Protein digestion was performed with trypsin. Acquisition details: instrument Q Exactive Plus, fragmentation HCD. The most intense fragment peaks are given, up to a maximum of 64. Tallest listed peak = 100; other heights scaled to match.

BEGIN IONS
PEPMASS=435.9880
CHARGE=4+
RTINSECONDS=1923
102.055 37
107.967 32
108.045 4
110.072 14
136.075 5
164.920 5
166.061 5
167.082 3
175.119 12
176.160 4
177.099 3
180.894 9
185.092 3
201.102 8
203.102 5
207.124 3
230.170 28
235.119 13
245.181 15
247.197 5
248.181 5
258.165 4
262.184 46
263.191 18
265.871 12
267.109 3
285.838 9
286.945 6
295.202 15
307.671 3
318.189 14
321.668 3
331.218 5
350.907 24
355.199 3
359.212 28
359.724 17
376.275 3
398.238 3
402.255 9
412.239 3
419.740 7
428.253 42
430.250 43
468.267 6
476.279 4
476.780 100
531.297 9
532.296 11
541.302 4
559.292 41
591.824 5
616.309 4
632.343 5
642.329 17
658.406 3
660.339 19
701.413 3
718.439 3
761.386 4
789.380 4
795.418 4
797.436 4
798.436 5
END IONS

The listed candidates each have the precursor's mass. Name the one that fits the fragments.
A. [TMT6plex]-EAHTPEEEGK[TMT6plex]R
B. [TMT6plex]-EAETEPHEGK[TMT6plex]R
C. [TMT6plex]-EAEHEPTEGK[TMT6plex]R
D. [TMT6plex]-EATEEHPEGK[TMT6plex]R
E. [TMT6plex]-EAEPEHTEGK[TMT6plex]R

It's B: [TMT6plex]-EAETEPHEGK[TMT6plex]R.

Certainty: 0.99
What each peak is: 102.055 imm. E; 110.072 imm. H; 175.119 y1; 207.124 internal-PH-CO; 230.170 tag ion; 235.119 internal-PH; 267.109 internal-HE; 285.838 y5^3; 295.202 y3^2; 318.189 y6^3; 331.218 a1; 359.212 b1; 359.724 y4^2; 402.255 a2; 412.239 b2-H2O; 419.740 y5-NH3^2; 428.253 y5^2; 430.250 b2; 468.267 y6-NH3^2; 476.780 y6^2; 531.297 a3; 532.296 y7-H2O^2; 541.302 y7^2; 559.292 b3; 591.824 y8^2; 632.343 a4; 642.329 b4-H2O; 660.339 b4; 701.413 y4-NH3; 718.439 y4; 761.386 a5; 789.380 b5